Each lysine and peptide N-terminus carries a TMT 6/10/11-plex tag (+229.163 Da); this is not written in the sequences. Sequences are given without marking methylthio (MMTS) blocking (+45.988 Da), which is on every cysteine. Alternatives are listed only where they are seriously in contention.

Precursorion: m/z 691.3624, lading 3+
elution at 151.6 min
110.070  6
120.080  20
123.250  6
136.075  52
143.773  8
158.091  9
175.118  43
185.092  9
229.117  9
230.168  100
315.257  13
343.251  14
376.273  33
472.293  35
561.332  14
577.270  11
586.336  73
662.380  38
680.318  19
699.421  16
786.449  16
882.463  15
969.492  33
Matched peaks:
- intact tag, 230.17
- b3, 586.34
- immonium Y, 136.08
- y1, 175.12
- y6, 662.38
- b2, 472.29
- y9, 969.49
- b4, 699.42
- b5, 786.45
- y8, 882.46
- b1, 343.25
- y5, 561.33
- a1, 315.26
- y1-NH3, 158.09
ID: LENLSSTESGYTATLTR
How sure: 0.90
Also possible: nothing close
Elemental formula: C85[13C]4H147N22[15N]O33; Calculated monoisotopic mass: 2071.0636 Da; Matched intensity: 80%; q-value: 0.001

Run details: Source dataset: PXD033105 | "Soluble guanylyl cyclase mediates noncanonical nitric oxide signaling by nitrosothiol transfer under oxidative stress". Species in the dataset: Mus musculus and Rattus norvegicus. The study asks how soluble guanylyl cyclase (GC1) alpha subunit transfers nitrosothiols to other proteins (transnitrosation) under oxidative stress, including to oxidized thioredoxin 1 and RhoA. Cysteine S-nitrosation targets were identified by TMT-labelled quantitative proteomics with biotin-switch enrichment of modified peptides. Digest: trypsin. The measurements were made on Q Exactive HF.